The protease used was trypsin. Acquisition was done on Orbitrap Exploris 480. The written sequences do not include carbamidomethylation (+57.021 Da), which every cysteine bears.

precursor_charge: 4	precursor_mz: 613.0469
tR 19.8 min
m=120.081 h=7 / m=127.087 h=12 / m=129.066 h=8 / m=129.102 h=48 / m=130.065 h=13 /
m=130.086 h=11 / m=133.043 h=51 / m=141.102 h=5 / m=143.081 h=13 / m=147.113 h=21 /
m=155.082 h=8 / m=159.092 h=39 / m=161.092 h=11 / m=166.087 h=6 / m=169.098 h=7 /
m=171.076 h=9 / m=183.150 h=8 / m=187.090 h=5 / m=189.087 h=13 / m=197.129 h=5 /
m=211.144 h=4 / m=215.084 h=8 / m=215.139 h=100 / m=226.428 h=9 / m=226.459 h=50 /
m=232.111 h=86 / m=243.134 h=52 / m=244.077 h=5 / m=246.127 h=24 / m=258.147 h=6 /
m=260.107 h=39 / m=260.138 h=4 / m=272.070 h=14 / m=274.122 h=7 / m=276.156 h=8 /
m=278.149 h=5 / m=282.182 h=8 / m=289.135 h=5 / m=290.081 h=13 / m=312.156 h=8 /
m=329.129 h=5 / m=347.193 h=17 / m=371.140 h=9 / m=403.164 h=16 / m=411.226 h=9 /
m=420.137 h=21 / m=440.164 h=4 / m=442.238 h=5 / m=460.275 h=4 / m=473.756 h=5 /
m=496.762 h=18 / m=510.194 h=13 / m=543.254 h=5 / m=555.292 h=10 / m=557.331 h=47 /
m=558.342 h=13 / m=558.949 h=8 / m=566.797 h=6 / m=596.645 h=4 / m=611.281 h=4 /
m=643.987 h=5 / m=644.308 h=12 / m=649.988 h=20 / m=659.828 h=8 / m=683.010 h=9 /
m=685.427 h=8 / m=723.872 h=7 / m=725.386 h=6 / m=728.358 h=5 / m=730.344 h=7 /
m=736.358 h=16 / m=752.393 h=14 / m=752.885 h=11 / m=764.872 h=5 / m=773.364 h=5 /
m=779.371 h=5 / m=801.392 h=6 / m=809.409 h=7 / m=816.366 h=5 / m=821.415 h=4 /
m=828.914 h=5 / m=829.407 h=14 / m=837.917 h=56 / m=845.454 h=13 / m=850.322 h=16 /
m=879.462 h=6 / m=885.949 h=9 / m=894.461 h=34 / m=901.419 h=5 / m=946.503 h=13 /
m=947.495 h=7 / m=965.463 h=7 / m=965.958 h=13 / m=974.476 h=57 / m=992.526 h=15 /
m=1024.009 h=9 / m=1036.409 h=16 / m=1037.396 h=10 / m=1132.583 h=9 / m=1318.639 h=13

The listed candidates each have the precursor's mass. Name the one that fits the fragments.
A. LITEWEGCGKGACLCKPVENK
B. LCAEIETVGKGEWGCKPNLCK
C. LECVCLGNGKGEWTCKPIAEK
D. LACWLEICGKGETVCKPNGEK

LECVCLGNGKGEWTCKPIAEK, labeled C. b and y ions with a match: 4 for A, 4 for B, 28 for C and 4 for D.

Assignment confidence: near certain, 99%
Peak annotations: 147.113 is y1, 276.156 is y2, 347.193 is y3, 460.275 is y4, 557.331 is y5, 685.427 is y6, 845.454 is y7, 946.503 is y8, 473.756 is y8++, 1132.583 is y9, 566.797 is y9++, 1318.639 is y11, 659.828 is y11++, 723.872 is y12++, 752.393 is y13++, 809.409 is y14++, 837.917 is y15++, 558.949 is y15+++, 894.461 is y16++, 596.645 is y16+++, 974.476 is y17++, 649.988 is y17+++, 1024.009 is y18++, 683.010 is y18+++, 736.358 is y19+++, 779.371 is y20+++, 243.134 is b2, 403.164 is b3, 129.102 is y1-H2O, 130.086 is y1-NH3, 258.147 is y2-H2O, 828.914 is y15-H2O++, 829.407 is y15-NH3++, 885.949 is y16-NH3++, 965.463 is y17-H2O++, 965.958 is y17-NH3++, 215.139 is a2, 183.150 is internal PI-CO, 211.144 is internal PI, 232.111 is internal CV-CO, 246.127 is internal CL-CO, 260.107 is internal CV, 272.070 is internal EC-H2O, 274.122 is internal CL, 282.182 is internal PIA, 289.135 is internal CK, 290.081 is internal EC, 411.226 is internal PIAE, 420.137 is internal CVC, 133.043 is imm C(cam), 159.092 is imm W